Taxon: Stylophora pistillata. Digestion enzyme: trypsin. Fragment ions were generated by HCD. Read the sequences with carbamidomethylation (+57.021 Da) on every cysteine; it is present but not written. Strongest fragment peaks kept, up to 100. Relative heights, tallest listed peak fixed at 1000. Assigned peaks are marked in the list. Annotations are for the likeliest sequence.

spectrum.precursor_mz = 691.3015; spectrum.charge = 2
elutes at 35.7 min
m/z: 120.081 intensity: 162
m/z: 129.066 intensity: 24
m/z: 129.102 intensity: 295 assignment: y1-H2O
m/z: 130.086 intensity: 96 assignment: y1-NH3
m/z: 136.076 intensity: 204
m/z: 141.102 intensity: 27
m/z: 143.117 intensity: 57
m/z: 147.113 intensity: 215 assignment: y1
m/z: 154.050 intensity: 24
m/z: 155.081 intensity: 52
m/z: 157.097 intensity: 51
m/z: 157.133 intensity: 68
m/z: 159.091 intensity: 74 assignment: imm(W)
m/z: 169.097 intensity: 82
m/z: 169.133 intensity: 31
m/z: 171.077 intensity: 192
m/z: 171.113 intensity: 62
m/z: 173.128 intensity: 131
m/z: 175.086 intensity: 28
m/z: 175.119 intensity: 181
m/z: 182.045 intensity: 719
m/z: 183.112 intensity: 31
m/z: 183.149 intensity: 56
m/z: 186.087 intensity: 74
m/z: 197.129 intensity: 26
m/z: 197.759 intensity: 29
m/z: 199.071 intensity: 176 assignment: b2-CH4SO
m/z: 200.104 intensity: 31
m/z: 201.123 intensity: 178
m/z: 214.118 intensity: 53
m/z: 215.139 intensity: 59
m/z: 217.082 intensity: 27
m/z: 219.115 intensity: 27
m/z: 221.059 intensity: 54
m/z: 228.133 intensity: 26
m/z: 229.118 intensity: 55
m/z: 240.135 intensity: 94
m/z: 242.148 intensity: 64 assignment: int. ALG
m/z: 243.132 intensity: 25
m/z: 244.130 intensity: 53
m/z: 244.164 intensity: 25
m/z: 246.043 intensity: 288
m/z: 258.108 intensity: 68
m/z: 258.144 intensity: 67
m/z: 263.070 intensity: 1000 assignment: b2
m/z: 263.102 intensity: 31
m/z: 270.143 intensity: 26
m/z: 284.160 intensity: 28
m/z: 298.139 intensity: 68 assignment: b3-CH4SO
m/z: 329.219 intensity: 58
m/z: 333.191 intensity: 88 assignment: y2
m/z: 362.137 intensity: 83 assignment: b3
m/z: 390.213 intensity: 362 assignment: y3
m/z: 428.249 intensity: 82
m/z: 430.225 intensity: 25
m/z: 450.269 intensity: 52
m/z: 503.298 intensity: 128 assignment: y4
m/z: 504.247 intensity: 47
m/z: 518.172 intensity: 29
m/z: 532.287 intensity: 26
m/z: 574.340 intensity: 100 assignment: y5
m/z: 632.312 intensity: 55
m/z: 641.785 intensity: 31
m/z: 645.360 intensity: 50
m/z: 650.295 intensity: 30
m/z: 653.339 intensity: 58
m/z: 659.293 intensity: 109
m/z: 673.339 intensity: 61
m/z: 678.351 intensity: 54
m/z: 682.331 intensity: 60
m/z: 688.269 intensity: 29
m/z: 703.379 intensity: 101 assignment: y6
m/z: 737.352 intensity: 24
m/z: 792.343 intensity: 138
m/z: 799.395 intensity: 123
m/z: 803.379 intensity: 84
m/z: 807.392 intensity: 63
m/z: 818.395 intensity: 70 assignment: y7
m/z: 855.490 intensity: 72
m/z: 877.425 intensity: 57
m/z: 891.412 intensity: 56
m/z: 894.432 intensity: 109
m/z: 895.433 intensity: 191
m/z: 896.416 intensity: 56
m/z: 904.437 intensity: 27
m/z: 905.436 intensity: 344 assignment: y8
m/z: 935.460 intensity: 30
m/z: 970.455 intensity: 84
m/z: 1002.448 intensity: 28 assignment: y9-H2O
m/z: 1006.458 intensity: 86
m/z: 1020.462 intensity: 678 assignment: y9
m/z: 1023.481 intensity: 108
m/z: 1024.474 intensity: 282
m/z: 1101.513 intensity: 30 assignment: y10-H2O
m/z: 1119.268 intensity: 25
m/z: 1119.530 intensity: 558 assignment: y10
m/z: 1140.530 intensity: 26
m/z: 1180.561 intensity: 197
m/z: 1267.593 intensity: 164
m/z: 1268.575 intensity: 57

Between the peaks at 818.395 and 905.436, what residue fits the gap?
A residue mass of 87.032, that of serine (S), matches the observed gap of 87.041.

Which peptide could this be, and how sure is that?
DM(+15.99)VDSDEALGWK
P(correct): 0.99

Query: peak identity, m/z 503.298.
The peak at m/z 503.298 is y4: the last 4 residues (LGWK), charge 1+.

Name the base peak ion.
You are looking at b2 at m/z 263.070, which corresponds to the first 2 residues (DM), charge 1+.

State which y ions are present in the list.
y1, y2, y3, y4, y5, y6, y7, y8, y9 and y10.

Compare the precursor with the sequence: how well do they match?
Referenced to the computed m/z of 691.3006, the error is +1.2 ppm.